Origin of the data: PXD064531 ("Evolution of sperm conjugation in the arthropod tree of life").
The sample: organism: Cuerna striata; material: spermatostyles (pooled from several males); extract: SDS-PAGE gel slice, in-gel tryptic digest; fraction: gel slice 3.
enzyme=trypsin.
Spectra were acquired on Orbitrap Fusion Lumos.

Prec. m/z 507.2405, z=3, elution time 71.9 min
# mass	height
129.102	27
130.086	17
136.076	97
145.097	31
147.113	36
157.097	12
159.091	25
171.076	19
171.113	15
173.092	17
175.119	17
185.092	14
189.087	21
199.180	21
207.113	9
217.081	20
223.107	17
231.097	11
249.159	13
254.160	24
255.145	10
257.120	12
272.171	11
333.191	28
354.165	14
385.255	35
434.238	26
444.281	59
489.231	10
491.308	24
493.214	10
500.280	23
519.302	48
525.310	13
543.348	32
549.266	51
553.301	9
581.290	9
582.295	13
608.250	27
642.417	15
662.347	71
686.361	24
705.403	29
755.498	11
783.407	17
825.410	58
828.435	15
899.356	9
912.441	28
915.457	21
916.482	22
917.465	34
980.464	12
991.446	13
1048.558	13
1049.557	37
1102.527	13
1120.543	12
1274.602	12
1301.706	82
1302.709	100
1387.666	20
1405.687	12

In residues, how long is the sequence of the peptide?
Residue count: 13.

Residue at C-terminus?
Residue: lysine (K).

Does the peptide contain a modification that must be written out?
Nope.

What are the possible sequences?
TAYSNASYLDTWK
Assignment confidence: almost certain, 99%

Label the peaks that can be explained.
  147.113 y1
  333.191 y2
  434.238 y3
  549.266 y4
  662.347 y5
  825.410 y6
  912.441 y7
  173.092 b2
  129.102 y1-H2O
  130.086 y1-NH3
  145.097 a2
  136.076 imm(Y)
  159.091 imm(W)

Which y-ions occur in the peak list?
y1, y2, y3, y4, y5, y6 and y7.

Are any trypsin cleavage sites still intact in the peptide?
None present.

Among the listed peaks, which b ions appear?
b2.

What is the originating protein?
NADP-dependent oxidoreductase domain-containing protein (g.15371, A0A1B6GJ45, Cuerna arida), residues 199 to 211.